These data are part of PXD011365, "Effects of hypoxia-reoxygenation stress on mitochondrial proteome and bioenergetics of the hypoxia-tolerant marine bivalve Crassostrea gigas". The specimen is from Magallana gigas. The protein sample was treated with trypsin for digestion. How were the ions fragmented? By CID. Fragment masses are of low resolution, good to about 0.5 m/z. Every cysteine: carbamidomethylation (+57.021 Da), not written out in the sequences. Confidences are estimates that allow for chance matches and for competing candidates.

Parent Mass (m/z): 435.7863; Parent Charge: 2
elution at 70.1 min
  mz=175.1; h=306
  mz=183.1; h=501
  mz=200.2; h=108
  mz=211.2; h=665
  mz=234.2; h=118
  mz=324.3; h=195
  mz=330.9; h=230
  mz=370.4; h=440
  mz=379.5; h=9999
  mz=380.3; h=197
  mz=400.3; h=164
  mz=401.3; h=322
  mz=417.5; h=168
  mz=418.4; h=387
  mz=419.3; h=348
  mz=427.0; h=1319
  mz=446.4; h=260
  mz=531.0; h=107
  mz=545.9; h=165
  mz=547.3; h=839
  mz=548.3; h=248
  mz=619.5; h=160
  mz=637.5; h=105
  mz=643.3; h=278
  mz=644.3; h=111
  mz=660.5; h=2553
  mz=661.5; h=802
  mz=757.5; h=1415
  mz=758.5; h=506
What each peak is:
mz,ion
234.2,y2 +SK
446.4,y4 +VL
547.3,y5 +T
660.5,y6 +L
330.9,y6^2
757.5,y7 +P
379.5,y7^2
211.2,b2 +LP
370.4,y7-18^2
619.5,b6-18
183.1,a2
427.0,parent-18^2
548.3,y5+i
661.5,y6+i
758.5,y7+i
Ranked matches:
1. LPLTVLSK: 0.99
Mods: none
Elemental formula: C41H75N9O11
Monoisotopic mass: 869.5586 Da
Mass error: -0.6 ppm
Intensity explained: 87%
Cleavages seen: 5 of 7
Stretches of unproven order: V5-L6, S7-K8